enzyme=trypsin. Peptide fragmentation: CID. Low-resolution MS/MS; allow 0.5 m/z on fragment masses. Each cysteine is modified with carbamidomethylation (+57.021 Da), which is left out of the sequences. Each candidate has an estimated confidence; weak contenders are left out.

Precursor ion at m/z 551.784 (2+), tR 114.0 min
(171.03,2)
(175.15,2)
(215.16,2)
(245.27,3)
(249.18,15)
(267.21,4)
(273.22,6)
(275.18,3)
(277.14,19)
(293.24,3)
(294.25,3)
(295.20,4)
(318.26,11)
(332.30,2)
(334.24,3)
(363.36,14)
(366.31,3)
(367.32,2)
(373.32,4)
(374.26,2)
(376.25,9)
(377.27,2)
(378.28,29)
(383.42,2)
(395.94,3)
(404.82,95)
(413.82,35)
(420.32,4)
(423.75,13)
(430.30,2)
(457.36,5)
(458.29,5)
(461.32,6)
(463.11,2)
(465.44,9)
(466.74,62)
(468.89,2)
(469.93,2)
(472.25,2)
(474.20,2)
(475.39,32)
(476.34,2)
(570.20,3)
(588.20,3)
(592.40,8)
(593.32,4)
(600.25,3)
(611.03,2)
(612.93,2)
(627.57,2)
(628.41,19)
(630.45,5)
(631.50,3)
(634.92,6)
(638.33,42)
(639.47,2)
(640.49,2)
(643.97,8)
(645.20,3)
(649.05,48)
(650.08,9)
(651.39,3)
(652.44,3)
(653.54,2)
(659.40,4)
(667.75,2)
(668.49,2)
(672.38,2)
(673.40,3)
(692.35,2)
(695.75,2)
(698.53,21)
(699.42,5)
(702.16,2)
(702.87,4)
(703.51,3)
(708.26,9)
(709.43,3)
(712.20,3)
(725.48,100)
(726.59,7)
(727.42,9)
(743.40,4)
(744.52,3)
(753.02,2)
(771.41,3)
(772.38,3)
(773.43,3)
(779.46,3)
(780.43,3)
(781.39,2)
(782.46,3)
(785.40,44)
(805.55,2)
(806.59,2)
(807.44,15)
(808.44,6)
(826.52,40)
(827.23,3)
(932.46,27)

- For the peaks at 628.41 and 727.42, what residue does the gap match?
  A gap of 99.01 fits valine (V), residue mass 99.07.

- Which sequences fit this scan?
  GLFFYVNDK (confident, 99%)

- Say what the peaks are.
  376.25 (y3) | 475.39 (y4) | 638.33 (y5) | 785.40 (y6) | 932.46 (y7) | 466.74 (y7 2+) | 318.26 (b3) | 465.44 (b4) | 628.41 (b5) | 727.42 (b6) | 457.36 (y4-H2O) | 377.27 (y3 isotope) | 476.34 (y4 isotope) | 639.47 (y5 isotope)

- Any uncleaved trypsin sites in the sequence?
  It has none.

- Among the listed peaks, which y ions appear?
  y3, y4, y5, y6 and y7.

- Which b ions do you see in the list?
  b3, b4, b5 and b6.